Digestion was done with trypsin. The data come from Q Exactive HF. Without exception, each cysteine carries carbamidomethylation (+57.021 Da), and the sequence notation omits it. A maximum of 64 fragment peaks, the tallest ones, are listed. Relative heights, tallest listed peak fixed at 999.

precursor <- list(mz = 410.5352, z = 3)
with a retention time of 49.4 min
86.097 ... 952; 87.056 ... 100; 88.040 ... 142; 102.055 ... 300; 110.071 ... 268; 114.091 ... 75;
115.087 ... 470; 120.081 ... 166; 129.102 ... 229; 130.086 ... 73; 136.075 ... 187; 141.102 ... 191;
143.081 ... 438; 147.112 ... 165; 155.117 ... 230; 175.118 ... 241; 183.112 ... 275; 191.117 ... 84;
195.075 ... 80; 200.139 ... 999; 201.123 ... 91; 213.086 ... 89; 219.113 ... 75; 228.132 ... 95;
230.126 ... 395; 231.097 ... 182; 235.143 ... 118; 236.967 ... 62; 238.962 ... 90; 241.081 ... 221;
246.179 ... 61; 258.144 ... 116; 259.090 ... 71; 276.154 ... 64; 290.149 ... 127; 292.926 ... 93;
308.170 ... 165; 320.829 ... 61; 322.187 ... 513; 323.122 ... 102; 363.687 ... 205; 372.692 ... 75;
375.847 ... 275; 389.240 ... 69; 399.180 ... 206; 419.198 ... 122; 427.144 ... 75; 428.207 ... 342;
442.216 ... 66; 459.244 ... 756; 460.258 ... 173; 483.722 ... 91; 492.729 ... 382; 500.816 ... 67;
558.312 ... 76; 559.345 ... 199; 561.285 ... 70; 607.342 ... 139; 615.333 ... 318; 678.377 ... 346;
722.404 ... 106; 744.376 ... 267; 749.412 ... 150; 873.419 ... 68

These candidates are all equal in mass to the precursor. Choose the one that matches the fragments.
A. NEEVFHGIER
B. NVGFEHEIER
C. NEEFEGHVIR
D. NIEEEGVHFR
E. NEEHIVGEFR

Answer: D, NIEEEGVHFR. Matched b and y fragment ions: 1 for A, 1 for B, 1 for C, 11 for D and 2 for E.

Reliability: confident
Annotation:
m/z 200.14: a2
m/z 86.10: immonium L/I
m/z 459.24: y3
m/z 322.19: y2
m/z 230.13: y3(2+)
m/z 492.73: y8-H2O(2+)
m/z 428.21: y7-H2O(2+)
m/z 615.33: y5
m/z 102.06: immonium E
m/z 110.07: immonium H
m/z 744.38: y6
m/z 175.12: y1
m/z 241.08: EE-H2O internal
m/z 363.69: y6-H2O(2+)
m/z 231.10: EE-CO internal
m/z 120.08: immonium F
m/z 308.17: y5(2+)
m/z 87.06: a1
m/z 228.13: b2
m/z 558.31: y4
m/z 372.69: y6(2+)
m/z 259.09: EE internal
m/z 873.42: y7
m/z 442.22: y3-NH3